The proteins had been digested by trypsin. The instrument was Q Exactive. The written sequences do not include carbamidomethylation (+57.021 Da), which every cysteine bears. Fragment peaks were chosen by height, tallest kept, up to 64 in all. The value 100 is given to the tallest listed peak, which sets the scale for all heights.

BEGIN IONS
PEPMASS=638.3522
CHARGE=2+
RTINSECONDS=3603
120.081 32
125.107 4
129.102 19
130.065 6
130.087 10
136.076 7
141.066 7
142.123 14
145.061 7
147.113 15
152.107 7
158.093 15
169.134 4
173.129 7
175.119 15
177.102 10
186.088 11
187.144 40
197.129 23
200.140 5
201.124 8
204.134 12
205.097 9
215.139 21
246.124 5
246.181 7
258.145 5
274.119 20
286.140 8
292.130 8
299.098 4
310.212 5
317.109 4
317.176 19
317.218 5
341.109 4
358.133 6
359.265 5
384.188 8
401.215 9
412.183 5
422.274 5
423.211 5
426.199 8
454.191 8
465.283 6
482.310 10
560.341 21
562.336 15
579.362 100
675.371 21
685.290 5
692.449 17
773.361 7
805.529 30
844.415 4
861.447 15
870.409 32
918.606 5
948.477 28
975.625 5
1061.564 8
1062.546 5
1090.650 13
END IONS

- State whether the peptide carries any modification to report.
  Yes. What should be reported: deamidation on N6.

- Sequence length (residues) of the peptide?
  Residue count: 12.

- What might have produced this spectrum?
  LTLSWN[Deamidated]GGSLVK [0.99]

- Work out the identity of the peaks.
  y1-H2O at 129.102, y1-NH3 at 130.087, y1 at 147.113, a2 at 187.144, b2-H2O at 197.129, b2 at 215.139, y2 at 246.181, int. GSL at 258.145, b3-H2O at 310.212, int. N[Deamidated]GGS at 317.109, y3 at 359.265, y6 at 560.341, y7 at 675.371, y8-NH3 at 844.415, y8 at 861.447, y9 at 948.477, y10 at 1061.564

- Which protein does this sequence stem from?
  Lipoprotein (FUT82_14450, A0AAE6M8L7, Treponema phagedenis), residues 104 to 115.